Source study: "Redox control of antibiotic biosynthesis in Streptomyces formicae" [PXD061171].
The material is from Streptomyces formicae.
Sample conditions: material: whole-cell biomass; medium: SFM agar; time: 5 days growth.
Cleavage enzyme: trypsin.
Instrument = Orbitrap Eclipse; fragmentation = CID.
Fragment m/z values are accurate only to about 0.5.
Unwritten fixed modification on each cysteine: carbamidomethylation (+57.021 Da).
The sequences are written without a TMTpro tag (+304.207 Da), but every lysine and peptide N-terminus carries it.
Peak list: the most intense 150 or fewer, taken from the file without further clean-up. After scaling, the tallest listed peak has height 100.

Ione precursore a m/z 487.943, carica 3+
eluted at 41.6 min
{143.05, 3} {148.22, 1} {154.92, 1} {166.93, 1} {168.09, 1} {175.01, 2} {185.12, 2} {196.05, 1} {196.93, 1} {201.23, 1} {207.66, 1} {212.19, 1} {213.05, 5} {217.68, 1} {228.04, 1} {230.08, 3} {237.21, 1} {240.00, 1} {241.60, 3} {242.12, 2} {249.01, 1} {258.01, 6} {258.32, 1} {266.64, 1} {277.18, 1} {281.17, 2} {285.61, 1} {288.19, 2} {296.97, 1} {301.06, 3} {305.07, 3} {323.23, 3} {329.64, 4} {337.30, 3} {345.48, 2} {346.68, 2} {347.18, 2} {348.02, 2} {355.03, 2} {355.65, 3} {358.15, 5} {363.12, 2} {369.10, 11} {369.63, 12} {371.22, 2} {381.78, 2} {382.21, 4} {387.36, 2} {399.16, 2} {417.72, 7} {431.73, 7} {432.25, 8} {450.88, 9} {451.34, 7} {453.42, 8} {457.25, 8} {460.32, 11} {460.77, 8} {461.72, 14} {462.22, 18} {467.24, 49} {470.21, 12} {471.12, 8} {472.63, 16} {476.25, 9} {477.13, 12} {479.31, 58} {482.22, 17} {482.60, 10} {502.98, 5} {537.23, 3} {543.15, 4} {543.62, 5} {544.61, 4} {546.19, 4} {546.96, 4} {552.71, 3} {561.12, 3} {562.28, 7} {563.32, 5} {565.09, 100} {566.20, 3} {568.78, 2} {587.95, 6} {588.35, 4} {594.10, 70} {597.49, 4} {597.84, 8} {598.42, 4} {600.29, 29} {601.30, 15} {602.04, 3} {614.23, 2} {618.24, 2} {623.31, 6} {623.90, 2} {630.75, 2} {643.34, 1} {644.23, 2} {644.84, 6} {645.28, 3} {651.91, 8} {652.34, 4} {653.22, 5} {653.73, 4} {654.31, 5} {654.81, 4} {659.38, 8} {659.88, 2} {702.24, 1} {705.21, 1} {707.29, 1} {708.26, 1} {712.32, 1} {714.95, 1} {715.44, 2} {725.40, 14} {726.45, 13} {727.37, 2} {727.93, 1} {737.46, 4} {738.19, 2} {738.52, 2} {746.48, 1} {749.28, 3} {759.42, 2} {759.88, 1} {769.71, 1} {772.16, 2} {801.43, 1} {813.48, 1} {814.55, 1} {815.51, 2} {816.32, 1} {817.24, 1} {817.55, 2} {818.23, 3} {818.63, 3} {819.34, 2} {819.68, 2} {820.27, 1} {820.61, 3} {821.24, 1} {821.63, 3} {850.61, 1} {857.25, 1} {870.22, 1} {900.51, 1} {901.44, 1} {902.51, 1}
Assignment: SAVYHGATPVR
Match probability: 90%
Next best: nothing close
Molecular formula: C59[13C]7H105N17[15N]2O18; Calculated monoisotopic mass: 1460.8061 Da; Explained intensity: 14%; Backbone bonds with an ion: 5 of 10; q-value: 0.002; Protein: Putative transcriptional regulator (KY5_6974c, A0A291QK90); Measured neutral mass: 1460.807 Da; Stretches of unproven order: S1-V3, A7-V10
Marked peaks:
- 600.29: y6
- 482.22: precursor-H2O^3
- 601.30: y6+i
- 725.40: b4
- 369.63: y7^2
- 460.32: b6^2
- 450.88: y8^2
- 562.28: b3
- 737.46: y7
- 175.01: y1